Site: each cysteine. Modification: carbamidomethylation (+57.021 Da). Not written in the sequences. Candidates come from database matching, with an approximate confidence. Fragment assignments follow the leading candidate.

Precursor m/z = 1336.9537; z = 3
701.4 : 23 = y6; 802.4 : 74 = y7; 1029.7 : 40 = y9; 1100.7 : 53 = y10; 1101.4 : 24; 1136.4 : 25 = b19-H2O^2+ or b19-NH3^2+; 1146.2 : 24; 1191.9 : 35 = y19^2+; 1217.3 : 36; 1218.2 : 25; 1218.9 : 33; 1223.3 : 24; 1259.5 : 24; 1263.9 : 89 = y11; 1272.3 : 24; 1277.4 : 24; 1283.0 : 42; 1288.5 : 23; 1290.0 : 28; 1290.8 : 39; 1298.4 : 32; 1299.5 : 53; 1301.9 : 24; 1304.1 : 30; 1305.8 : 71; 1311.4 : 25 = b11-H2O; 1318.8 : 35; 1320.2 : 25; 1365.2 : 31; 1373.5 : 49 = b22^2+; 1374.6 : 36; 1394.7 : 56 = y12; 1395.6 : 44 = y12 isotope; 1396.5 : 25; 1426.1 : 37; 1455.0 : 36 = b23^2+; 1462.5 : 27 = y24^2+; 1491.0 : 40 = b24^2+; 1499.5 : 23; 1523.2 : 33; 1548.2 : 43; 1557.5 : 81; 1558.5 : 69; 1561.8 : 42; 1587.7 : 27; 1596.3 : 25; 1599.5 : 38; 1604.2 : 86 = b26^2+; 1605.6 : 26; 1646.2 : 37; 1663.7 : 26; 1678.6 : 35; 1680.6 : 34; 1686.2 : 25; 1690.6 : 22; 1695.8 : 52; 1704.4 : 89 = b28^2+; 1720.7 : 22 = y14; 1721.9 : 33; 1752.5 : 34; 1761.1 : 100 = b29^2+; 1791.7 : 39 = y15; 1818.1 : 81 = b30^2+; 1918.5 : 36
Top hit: SPKPEEWTMENNPSYTYYAYYMYANITVLNSLR (strong)
Modified residues: none; Formula: C183H262N42O56S2; Calculated monoisotopic mass: 4007.8386 Da; Precursor mass error: +0.2 ppm; Bonds covered: 13 of 32; Residues the ladder does not order: S1-M9, E10-S14, Y15-Y18, N25-I26, S31-R33

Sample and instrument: Peptides were generated by digestion with trypsin. MS2 fragmentation method: CID. MS2 resolution: low (0.5 m/z tolerance).